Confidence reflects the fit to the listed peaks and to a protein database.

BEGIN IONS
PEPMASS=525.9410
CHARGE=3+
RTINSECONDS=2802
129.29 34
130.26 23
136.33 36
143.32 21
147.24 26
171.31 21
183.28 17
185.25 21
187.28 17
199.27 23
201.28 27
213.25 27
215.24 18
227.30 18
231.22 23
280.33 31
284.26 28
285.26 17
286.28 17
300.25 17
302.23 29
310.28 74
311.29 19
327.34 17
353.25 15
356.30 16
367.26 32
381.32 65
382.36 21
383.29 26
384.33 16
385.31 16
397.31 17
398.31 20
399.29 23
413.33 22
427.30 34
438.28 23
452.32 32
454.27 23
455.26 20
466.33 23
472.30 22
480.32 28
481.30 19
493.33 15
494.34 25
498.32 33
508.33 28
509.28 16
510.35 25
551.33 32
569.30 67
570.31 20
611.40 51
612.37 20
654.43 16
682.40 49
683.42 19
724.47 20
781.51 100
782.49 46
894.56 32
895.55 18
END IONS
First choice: MGPPDAILGLTEAYK
Assignment confidence: near certain, 99%
Molecular formula: C71H114N16O22S
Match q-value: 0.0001
Protein: Aspartate aminotransferase (412675, A0A7M7R6C8)
Taxon: Apis mellifera
Precursor neutral mass: 1574.801 Da
Residues the ladder does not order: M1-P4
Annotated peaks: 129.29 y1-18, 136.33 Y immonium, 147.24 y1, 310.28 y2, 381.32 y3, 382.36 y3+i, 383.29 b4, 398.31 b8^2, 480.32 b5-18, 493.33 y4-17, 498.32 b5, 510.35 y4, 551.33 b6-18, 569.30 b6, 570.31 b6+i, 611.40 y5, 612.37 y5+i, 682.40 b7, 683.42 b7+i, 724.47 y6, 781.51 y7, 782.49 y7+i, 894.56 y8, 895.55 y8+i

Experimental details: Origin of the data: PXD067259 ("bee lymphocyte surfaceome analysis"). Origin (species): Apis mellifera. Sample details: material: hemocytes; extract: cell-surface tryptic shaving peptides. Digestion was done with trypsin. Fragment spectra were generated by HCD and measured on Orbitrap Exploris 240. Low-resolution MS/MS; allow 0.5 m/z on fragment masses.